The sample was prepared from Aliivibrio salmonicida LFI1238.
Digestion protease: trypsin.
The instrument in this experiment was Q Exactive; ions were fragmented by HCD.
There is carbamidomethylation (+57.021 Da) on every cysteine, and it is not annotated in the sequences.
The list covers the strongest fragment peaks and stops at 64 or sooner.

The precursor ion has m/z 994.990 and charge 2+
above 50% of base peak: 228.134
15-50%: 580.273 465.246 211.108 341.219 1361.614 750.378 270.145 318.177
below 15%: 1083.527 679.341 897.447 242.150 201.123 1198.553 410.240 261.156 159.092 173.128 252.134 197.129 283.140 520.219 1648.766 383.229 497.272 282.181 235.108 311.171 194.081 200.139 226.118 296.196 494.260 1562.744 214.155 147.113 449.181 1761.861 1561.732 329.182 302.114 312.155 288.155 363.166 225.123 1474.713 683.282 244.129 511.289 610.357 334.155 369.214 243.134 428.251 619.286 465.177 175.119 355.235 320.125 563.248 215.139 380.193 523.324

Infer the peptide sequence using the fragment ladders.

Taking the precursor at m/z 994.990 with its charge of 2+, we get a neutral mass of 1987.965 Da.

From the C-terminus, the y series, with water plus one proton (19.018) as its origin:
y1 147.113: +128.095 = K
y2 261.156: +114.043 = N
y3 318.177: +57.021 = G
y4 465.246: +147.069 = F
y5 580.273: +115.027 = D
y6 679.341: +99.068 = V
y7 750.378: +71.037 = A
y8 897.447: +147.069 = F
y9 1083.527: +186.080 = W
y10 1198.553: +115.026 = D
y11 1361.614: +163.061 = Y
y12 1474.713: +113.099 = L/I
y13 1561.732: +87.019 = S
y14 1648.766: +87.034 = S
y15 1761.861: +113.095 = L/I
What remains between the final y ion and the whole peptide (MH+)? 227.11 = a gap (could be L/I + N, or Q + V, in either order)

b series, read from the N-terminus, starting from a proton (1.007):
b2 228.134: +227.127 = a gap (could be A + R, or L/I + N, or Q + V, in either order)
b3 341.219: +113.085 = L/I
b4 428.251: +87.032 = S

These steps get as far as {227.127}LSSLYDWFAVDFGNK, leaving the gaps open. L stands for leucine or isoleucine, which have the same mass.

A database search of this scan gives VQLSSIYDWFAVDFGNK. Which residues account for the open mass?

227.127 = VQ (calculated 227.127)
Calculated mass 1987.968 Da; observed 1987.965 Da.

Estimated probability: 99%
Explained peaks: 228.134: b2; 580.273: y5; 465.246: y4; 211.108: b2-NH3; 341.219: b3; 1361.614: y11; 750.378: y7; 270.145: internal LSS-H2O; 318.177: y3; 1083.527: y9; 679.341: y6; 897.447: y8; 242.150: internal QL; 201.123: internal LS; 1198.553: y10; 410.240: b4-H2O; 261.156: y2; 159.092: immonium W; 173.128: internal LS-CO; 520.219: internal DWFA; 1648.766: y14; 497.272: b5-H2O; 311.171: internal QLS-H2O; 200.139: a2; 1562.744: y13 M+1; 214.155: internal QL-CO; 147.113: y1; 449.181: internal DWF; 1761.861: y15; 1561.732: y13; 329.182: internal QLS; 302.114: internal DW; 288.155: internal LSS; 1474.713: y12; 244.129: y2-NH3; 610.357: b6-H2O; 334.155: internal WF; 428.251: b4; 465.177: internal YDW; 320.125: internal DFG; 563.248: y5-NH3